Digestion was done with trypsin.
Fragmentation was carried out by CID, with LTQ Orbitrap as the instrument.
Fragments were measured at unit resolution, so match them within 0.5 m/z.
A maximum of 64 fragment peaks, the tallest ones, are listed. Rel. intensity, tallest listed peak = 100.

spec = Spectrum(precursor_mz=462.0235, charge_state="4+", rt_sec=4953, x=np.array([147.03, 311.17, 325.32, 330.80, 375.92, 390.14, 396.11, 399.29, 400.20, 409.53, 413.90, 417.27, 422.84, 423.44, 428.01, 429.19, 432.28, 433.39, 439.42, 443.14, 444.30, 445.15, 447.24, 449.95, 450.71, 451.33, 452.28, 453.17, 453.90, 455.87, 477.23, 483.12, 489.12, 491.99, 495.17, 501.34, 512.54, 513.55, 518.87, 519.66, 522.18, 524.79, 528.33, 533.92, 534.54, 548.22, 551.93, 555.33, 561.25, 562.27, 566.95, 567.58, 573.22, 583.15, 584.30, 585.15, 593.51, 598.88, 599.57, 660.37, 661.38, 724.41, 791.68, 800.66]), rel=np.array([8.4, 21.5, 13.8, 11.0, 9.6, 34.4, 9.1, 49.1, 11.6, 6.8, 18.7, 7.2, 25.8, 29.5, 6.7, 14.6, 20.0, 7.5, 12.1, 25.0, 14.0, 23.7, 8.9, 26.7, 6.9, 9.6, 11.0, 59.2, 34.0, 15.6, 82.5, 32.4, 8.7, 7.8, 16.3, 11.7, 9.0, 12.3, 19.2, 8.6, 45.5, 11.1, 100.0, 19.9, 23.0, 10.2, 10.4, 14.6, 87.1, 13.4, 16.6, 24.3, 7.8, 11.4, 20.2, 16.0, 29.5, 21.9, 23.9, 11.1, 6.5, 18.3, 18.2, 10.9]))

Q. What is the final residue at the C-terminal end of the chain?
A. K, that is, lysine.

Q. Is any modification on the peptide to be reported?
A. Nope.

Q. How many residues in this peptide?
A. 16 amino acid residues.

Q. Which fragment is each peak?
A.
- y1, 147.03
- y4, 432.28
- y5, 561.25
- y6, 660.37
- y8(2+), 428.01
- y9(2+), 491.99
- y11(2+), 598.88
- y13(3+), 483.12
- b3, 399.29
- b6(2+), 375.92
- b9(2+), 524.79
- b10(2+), 593.51
- b14(2+), 800.66
- b3 isotope, 400.20
- y4 isotope, 433.39
- y5 isotope, 562.27

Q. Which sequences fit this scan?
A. LRELHTLKGHVESVVK - 99%